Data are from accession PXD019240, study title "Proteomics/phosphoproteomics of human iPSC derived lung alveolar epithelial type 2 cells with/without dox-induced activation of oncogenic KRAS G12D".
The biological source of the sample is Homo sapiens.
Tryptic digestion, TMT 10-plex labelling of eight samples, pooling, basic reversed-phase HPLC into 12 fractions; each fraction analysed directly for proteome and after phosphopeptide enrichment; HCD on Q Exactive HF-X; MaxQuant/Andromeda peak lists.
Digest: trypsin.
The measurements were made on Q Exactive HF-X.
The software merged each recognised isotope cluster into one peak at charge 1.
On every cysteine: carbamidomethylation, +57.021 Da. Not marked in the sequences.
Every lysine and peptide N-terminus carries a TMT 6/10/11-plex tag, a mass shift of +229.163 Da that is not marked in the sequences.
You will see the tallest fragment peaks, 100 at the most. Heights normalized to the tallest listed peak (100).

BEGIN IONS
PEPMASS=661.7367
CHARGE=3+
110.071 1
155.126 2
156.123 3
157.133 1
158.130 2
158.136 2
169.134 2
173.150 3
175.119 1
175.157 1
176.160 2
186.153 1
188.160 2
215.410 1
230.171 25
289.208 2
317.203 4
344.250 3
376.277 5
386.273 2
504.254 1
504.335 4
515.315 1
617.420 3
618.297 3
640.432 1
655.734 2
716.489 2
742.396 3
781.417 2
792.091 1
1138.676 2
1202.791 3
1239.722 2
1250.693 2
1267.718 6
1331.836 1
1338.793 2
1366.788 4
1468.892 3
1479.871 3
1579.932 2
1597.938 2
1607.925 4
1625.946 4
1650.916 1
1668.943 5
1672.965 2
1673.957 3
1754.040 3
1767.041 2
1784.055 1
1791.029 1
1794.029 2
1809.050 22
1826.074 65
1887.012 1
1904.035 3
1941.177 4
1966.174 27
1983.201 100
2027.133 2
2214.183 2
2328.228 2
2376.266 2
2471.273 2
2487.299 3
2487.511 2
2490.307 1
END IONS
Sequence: REHEKEVLQK (90%)
Molecular formula: C79[13C]12H154N21[15N]3O24
Calculated mass: 1982.1881 Da
Precursor mass error: +0.1 ppm
Explained intensity: 47%
Bonds covered: 9 of 9
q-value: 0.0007
Protein: Stathmin (STMN1, P16949)
Residues: 76-85
Species: Homo sapiens
Residues the ladder does not order: none
Labelled peaks: 376.277 [y1], 504.335 [y2], 617.420 [y3], 716.489 [y4], 1202.791 [y6], 1331.836 [y7], 1468.892 [y8], 1597.938 [y9], 386.273 [b1], 515.315 [b2], 781.417 [b4], 1138.676 [b5], 1267.718 [b6], 1366.788 [b7], 1479.871 [b8], 1607.925 [b9], 1579.932 [y9-H2O], 1250.693 [b6-NH3], 1239.722 [a6], 1338.793 [a7], 655.734 [parent-H2O 3+], 1983.201 [parent], 110.071 [imm. H], 230.171 [tag ion]